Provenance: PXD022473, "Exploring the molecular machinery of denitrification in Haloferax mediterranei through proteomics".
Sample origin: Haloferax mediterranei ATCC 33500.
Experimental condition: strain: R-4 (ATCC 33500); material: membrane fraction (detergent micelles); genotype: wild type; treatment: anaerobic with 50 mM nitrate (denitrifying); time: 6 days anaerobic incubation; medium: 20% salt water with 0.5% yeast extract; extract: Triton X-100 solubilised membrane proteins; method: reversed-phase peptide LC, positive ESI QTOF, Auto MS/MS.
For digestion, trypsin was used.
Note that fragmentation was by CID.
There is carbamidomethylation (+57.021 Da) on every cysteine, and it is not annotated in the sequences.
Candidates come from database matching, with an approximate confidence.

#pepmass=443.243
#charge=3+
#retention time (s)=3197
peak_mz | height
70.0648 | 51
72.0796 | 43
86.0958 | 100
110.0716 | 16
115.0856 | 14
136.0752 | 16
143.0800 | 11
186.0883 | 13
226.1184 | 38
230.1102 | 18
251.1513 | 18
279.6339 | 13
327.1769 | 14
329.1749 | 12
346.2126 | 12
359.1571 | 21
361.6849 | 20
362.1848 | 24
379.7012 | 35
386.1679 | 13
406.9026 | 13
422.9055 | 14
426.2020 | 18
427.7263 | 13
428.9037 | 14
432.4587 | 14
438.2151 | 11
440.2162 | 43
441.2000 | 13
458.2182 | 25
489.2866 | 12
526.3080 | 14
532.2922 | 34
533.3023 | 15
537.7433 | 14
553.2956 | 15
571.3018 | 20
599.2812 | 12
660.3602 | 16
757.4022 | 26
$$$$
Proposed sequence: QTEVIPQWK(carb)R
Conf.: 0.90
Alternatives: nothing close
PTMs: carbamylation on K9 | Chemical formula: C59H94N18O17 | Monoisotopic mass: 1326.7044 Da | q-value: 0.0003 | Protein: Large ribosomal subunit protein uL10 (rplJ, I3R884) | Protein's organism: Haloferax mediterranei
Peaks accounted for: 70.0648: immonium P, 72.0796: immonium V, 86.0958: immonium L/I, 230.1102: b2, 346.2126: y2, 359.1571: b3, 458.2182: b4, 532.2922: y3, 553.2956: b5-H2O, 571.3018: b5, 757.4022: y5